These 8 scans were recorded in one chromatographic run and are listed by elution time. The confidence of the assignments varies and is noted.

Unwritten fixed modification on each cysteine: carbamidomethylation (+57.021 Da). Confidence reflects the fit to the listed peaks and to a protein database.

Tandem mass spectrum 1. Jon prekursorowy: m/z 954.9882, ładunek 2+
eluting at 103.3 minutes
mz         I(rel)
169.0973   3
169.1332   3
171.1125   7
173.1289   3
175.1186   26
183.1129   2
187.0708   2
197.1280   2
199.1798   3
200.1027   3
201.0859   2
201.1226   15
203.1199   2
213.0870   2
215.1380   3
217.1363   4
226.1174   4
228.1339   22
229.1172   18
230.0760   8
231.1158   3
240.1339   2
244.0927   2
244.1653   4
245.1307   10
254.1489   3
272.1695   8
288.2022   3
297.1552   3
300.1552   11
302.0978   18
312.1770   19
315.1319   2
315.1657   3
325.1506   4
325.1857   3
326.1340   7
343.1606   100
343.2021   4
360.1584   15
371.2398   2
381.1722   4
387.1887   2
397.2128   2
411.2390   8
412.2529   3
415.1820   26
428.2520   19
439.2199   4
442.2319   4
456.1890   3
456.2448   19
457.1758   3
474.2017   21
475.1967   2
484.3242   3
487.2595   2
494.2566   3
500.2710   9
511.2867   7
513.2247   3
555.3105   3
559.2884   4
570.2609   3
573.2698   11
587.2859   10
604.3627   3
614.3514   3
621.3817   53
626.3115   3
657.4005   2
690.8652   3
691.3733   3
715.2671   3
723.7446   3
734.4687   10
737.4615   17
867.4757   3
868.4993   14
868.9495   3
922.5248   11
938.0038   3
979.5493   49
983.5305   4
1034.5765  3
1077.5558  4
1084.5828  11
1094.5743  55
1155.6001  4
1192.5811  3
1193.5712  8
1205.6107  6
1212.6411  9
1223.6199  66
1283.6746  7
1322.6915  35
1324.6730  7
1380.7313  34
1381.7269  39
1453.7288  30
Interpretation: LNDIMVEN[+0.9840]GGMIPLVHR (confidence 99%)
PTMs: deamidation on N8
Formula: C82H137N23O25S2
Theoretical neutral mass: 1907.9597 Da
Error: +1.1 ppm
Bonds covered: 12 of 16
Protein: Peptide/opine/nickel uptake family ABC transporter, periplasmic substrate-binding protein (SPO2814, Q5LPN4)
Location: 525-541
Neutral mass: 1907.962 Da
What each peak is:
y1	175.12
y2	312.18
y5	621.38
y6	734.47
y8	922.52
y9	979.55
y10	1094.57
y11	1223.62
y12	1322.69
y13	1453.73
b2	228.13
b3	343.16
b4	456.24
b5	587.29
y10-NH3	1077.56
y11-H2O	1205.61
b3-H2O	325.15
b3-NH3	326.13
b4-NH3	439.22
b5-NH3	570.26
a3	315.17
a4	428.25
a5	559.29
int DI-CO	201.12
int MV-CO	203.12
int IM-CO	217.14
int DI	229.12
int ND	230.08
int MV	231.12
int IM	245.13
int EN[+0.9840]G	302.10
int DIM	360.16
int NDIM	474.20

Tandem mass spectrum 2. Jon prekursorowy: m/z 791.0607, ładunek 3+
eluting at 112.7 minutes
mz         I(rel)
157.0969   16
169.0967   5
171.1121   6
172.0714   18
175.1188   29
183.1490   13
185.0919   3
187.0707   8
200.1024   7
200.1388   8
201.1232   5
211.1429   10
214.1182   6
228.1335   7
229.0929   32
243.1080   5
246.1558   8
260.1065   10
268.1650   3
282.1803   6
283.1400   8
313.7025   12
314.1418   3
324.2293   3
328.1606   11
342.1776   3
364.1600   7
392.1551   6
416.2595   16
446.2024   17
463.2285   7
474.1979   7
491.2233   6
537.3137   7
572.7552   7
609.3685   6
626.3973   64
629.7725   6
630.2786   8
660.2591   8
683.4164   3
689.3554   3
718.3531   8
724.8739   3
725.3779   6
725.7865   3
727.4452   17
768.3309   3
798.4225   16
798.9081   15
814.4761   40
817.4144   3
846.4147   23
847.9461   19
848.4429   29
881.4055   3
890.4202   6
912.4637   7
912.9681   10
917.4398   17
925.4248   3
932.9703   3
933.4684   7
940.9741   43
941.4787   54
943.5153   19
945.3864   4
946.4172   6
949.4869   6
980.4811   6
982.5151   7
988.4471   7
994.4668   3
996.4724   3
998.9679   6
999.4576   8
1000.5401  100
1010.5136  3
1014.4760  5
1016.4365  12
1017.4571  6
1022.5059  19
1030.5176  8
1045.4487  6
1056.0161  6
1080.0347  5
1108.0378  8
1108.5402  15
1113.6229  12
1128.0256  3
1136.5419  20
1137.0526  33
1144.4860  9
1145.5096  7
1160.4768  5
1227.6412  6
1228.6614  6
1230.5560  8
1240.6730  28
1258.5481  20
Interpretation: none found
Neutral mass: 2370.160 Da

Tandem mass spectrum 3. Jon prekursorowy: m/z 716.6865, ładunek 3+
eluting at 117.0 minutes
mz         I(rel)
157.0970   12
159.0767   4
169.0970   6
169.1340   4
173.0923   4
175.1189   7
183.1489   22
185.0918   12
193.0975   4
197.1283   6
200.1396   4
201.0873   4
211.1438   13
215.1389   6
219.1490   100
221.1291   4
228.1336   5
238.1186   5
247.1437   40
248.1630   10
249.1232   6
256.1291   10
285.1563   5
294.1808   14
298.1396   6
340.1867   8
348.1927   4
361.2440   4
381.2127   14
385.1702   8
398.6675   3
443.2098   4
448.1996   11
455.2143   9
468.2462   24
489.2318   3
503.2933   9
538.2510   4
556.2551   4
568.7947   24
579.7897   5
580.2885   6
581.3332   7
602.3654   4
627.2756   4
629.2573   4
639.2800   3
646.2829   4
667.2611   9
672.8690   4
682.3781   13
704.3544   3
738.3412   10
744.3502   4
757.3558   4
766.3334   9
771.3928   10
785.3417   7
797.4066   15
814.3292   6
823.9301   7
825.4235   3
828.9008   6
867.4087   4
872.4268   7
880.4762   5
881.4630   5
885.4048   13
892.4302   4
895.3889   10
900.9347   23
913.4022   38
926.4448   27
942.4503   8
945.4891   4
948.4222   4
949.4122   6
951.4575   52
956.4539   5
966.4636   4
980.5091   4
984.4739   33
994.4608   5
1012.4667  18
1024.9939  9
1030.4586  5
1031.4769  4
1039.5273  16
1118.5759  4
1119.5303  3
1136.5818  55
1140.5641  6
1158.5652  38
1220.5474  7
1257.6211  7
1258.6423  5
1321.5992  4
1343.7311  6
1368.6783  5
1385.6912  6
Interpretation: VFTGSDGVQVPLEDTISSFK with a sodium ion in place of a proton (+21.982 Da); the site is not settled (confidence 90%)
Protein: ATP synthase subunit beta (atpD, Q5LNP1)
Location: 419-438
Neutral mass: 2147.038 Da
What each peak is:
y2	294.18
y3	381.21
y4	468.25
y5	581.33
y6	682.38
y7	797.41
y8	926.44
y9	1039.53
y10	1136.58
y10^2	568.79
y15^2	828.90
y16^2	872.43
y17^2	900.93
y18^2	951.46
y19^2	1024.99
b2	247.14
b3	348.19
b6	629.26
b8	785.34
b9	913.40
b10	1012.47
y8-NH3^2	455.21
y10-H2O	1118.58
y17-NH3^2	892.43
y18-H2O^2	942.45
b9-H2O	895.39
b10-H2O	994.46
a2	219.15
a9	885.40
a10	984.47
int GV	157.10
int TG	159.08
int VP-CO	169.13
int PL-CO	183.15
int VP	197.13
int VQ-CO	200.14
int PL	211.14
int TI	215.14
int FT-CO	221.13
int VQ	228.13
int FT	249.12
int GVQ	285.16
int PLE	340.19

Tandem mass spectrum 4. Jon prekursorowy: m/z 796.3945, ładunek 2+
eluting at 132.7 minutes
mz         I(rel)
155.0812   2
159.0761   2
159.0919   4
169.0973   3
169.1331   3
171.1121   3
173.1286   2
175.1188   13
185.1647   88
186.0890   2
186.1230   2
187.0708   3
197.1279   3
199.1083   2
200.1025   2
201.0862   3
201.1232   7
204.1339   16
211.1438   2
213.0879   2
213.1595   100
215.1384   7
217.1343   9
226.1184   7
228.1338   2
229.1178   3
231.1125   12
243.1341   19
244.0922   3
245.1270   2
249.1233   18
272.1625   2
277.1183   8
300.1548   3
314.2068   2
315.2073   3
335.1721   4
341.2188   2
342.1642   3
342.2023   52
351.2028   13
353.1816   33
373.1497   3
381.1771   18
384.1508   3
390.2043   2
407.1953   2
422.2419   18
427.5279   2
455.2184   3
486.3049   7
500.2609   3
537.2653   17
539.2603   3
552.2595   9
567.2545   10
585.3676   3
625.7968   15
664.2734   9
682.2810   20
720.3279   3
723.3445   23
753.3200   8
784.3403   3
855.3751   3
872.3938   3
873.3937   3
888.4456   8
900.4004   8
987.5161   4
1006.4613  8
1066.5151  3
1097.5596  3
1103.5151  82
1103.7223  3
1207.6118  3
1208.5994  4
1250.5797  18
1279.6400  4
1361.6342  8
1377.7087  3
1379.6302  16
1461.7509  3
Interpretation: VLEFPD[-18.0106]SVWDAFGK (confidence 80%) / VLEFPDS[-18.0106]VWDAFGK (confidence 10%)
Protein: Bacterial extracellular solute-binding protein, family 7 (SPO2573, Q5LQB9)
Location: 299-312
Neutral mass: 1590.774 Da
What each peak is, assuming the first:
y2	204.13
y3	351.20
y4	422.24
y5	537.27
y6	723.34
y9	1006.46
y10	1103.52
y10^2	552.26
y11	1250.58
y11^2	625.80
y12	1379.63
b2	213.16
b3	342.20
y2-H2O	186.12
a2	185.16
a3	314.21
int DA-CO	159.08
int DA	187.07
int LE-CO	215.14
int FP-CO	217.13
int LE	243.13
int FP	245.13
int EF-CO	249.12
int EF	277.12
int WDA	373.15
int PD[-18.0106]SV	381.18
int LEF	390.20
int PD[-18.0106]SVW	567.25
int PD[-18.0106]SVWD	682.28
immonium W	159.09

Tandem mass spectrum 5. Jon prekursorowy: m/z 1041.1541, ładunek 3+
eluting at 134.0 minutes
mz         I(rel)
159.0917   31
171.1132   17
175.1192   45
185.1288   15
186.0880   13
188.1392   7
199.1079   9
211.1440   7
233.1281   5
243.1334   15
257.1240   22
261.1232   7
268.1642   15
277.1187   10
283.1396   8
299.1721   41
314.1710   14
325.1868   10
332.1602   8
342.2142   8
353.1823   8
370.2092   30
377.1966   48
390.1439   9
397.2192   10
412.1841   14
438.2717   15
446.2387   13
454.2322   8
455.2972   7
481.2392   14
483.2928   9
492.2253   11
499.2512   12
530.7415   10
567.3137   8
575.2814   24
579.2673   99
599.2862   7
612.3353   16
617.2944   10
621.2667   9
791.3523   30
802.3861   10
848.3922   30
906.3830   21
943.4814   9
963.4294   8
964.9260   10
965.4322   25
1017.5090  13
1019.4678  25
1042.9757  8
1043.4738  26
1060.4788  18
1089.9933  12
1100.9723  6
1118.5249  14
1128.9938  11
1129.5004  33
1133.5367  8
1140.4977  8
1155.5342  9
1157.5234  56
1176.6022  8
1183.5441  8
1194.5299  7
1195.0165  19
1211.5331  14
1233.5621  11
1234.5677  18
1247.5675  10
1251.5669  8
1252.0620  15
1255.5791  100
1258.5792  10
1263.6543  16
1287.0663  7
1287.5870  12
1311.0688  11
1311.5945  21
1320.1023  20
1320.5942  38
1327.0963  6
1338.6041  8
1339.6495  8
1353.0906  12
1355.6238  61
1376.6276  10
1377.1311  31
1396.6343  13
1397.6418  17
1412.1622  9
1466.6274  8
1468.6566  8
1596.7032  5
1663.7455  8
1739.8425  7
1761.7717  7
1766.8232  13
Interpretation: LGQALEPYAPLWFEEPTPPDNLEDMAR + a sodium ion in place of a proton (+21.982 Da) (site open) (confidence 90%)
Protein: Mandelate racemase/muconate lactonizing enzyme family protein (SPOA0428, Q5LKF3)
Location: 221-247
Neutral mass: 3120.440 Da
What each peak is:
y1	175.12
y3	377.20
y4	492.23
y5	621.27
y7	848.39
y8	963.43
y9	1060.48
y9^2	530.74
y10	1157.52
y10^2	579.27
y11	1258.58
y12	1355.62
y18^2	1089.99
y21^2	1255.58
y22^2	1320.10
y23^2	1376.63
y24^2	1412.16
b2	171.11
b3	299.17
b4	370.21
b5	483.29
b6	612.34
b9	943.48
b15	1766.82
y10-NH3	1140.50
y12-NH3	1338.60
y22-H2O^2	1311.07
y22-NH3^2	1311.59
b4-NH3	353.18
a4	342.21
a5	455.30
int AL	185.13
int GQ	186.09
int PT	199.11
int PL	211.14
int PY-CO	233.13
int LE	243.13
int GQA	257.12
int PY	261.12
int ALE	314.17
int PYA	332.16
immonium W	159.09
y22^2 isotope	1320.59
y23^2 isotope	1377.13

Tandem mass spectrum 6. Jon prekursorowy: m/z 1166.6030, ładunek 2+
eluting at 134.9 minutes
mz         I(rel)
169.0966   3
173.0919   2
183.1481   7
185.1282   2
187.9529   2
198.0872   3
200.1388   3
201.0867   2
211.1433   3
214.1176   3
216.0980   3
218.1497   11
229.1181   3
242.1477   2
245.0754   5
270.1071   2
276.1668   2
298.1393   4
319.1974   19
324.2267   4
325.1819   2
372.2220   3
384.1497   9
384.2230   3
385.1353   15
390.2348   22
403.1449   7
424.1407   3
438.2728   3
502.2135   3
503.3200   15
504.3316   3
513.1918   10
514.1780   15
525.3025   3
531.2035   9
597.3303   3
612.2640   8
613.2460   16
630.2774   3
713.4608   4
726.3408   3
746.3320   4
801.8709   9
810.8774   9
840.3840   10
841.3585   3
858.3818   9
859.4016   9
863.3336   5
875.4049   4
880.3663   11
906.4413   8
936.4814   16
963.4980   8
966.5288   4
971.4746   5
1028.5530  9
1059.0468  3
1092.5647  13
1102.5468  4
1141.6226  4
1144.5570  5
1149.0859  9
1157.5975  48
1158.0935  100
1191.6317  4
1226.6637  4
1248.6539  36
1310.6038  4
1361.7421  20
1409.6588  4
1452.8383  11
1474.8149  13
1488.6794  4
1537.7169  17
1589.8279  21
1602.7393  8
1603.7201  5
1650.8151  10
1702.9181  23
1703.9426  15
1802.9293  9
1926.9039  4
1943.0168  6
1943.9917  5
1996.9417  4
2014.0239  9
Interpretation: QSADEVLDLLGVENNPILATAK + a sodium ion in place of a proton (+21.982 Da) (site open) (confidence 90%)
Protein: Citrate synthase (gltA, Q5LRH1)
Location: 323-344
Neutral mass: 2331.191 Da
What each peak is:
y2	218.15
y3	319.20
y4	390.23
y5	503.32
y7	713.46
y10	1092.56
y11	1191.63
y12	1248.65
y13	1361.74
y14	1474.81
y15	1589.83
y16	1702.92
y20^2	1059.05
b2	216.10
b5	531.20
b6	630.28
b8	858.38
b9	971.47
b19	2014.02
y2-H2O	200.14
y4-H2O	372.22
b2-H2O	198.09
b3-NH3	270.11
b4-H2O	384.15
b4-NH3	385.14
b5-H2O	513.19
b5-NH3	514.18
b6-H2O	612.26
b6-NH3	613.25
b7-NH3	726.34
b8-H2O	840.38
b8-NH3	841.36
b14-NH3	1488.68
b15-NH3	1602.74
prec-H2O^2	1157.60
prec-NH3^2	1158.09
int AT	173.09
int PI-CO	183.15
int LA	185.13
int PI	211.14
int EV	229.12
int DE	245.08
int PIL	324.23
int SADE	403.14
int NPIL	438.27

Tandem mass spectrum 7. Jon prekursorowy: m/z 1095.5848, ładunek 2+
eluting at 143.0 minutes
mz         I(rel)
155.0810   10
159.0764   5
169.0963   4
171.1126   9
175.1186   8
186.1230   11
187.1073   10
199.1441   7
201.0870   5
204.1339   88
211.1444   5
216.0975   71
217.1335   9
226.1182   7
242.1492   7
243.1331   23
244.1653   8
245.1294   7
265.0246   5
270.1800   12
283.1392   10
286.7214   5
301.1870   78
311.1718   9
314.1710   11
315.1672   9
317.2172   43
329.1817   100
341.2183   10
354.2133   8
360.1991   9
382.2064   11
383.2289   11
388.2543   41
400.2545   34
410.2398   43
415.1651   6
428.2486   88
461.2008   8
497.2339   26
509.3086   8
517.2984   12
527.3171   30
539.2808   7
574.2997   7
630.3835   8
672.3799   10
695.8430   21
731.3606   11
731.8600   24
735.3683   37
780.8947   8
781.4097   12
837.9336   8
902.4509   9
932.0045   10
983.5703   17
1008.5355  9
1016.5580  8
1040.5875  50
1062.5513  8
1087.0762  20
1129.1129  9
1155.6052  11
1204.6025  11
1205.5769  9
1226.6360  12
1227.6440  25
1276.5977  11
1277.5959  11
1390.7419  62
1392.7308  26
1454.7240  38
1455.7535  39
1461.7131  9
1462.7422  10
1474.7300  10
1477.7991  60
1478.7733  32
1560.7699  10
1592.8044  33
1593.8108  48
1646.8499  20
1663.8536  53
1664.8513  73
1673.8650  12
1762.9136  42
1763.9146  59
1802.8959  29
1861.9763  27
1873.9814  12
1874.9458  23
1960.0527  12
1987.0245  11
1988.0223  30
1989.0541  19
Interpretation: SAGIVVADSPATLGEAVLEAIGK and a sodium ion in place of a proton (+21.982 Da), position not fixed by the fragments (confidence 90%)
Protein: Succinate--CoA ligase [ADP-forming] subunit alpha (sucD, Q5LXC5)
Location: 272-294
Neutral mass: 2189.155 Da
What each peak is:
y2	204.13
y3	317.22
y4	388.25
y5	517.30
y6	630.38
y10	1008.54
y14	1390.74
y15	1477.80
y16	1592.80
y17	1663.85
y18	1762.91
y19	1861.98
y21^2	1016.56
b2	159.08
b3	216.10
b4	329.18
b5	428.25
b6	527.32
b16	1461.71
b17	1560.77
b18	1673.87
b19	1802.90
b21	1987.02
y2-H2O	186.12
y2-NH3	187.11
y17-NH3	1646.85
b4-H2O	311.17
b5-H2O	410.24
b6-H2O	509.31
a4	301.19
a5	400.25
prec-NH3^2	1087.08
int PA	169.10
int GI	171.11
int VV	199.14
int EA	201.09
int AGI	242.15
int LE	243.13
int GIV	270.18
int LEA	314.17
int AGIV	341.22
int PATL	383.23
y16 isotope	1593.81
y17 isotope	1664.85
y18 isotope	1763.91

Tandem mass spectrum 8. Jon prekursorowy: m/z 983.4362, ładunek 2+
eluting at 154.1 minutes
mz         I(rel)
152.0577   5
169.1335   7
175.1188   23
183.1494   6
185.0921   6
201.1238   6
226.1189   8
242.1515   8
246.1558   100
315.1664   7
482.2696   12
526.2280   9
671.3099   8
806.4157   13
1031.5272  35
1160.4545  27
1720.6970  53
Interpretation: LQFDMSAETDAGVAFDAR + a sodium ion in place of a proton (+21.982 Da) (site open) (confidence 40%)
Neutral mass: 1964.858 Da
What each peak is:
y1	175.12
y2	246.16
y8	806.42
b2	242.15
b4	526.23
b10	1160.45

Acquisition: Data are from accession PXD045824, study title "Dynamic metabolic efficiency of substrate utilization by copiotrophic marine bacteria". The study's record names Alteromonas macleodii and Ruegeria pomeroyi DSS-3. Recorded for this sample: strain: DSS-3; material: cells; medium: acetate. The proteins underwent trypsin digestion. Acquired on Orbitrap Fusion.